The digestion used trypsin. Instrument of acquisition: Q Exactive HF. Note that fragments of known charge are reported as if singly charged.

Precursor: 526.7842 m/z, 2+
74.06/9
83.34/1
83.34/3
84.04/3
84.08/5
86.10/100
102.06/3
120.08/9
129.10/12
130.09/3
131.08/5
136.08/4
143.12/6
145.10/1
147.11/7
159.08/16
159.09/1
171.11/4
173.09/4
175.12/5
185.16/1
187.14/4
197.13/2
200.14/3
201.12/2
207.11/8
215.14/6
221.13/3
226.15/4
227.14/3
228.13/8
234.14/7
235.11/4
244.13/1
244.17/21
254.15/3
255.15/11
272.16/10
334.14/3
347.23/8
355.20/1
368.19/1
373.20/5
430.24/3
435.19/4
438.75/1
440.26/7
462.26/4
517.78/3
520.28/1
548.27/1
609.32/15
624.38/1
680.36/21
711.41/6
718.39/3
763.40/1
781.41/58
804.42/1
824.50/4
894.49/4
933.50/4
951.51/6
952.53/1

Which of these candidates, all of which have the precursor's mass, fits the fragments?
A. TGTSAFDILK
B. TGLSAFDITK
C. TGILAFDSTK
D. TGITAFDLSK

Answer: D

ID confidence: very strong
Fragment ions: 74.06 = a1, 84.08 = immonium K-17, 86.10 = immonium L/I, 120.08 = immonium F, 129.10 = y1-18, 130.09 = y1-17, 131.08 = a2, 143.12 = internal GI-28, 145.10 = internal TA-28, 147.11 = y1, 159.08 = b2, 171.11 = internal GI, 173.09 = internal TA, 187.14 = internal IT-28, 197.13 = internal IT-18, 201.12 = internal LS, 215.14 = internal IT, 234.14 = y2, 244.17 = a3, 254.15 = b3-18, 272.16 = b3, 334.14 = internal AFD, 347.23 = y3, 355.20 = b4-18, 373.20 = b4, 435.19 = internal TAFD, 438.75 = y8-18^2, 462.26 = y4, 517.78 = precursor-18^2, 609.32 = y5, 680.36 = y6, 763.40 = y7-18, 781.41 = y7, 894.49 = y8, 933.50 = y9-18, 951.51 = y9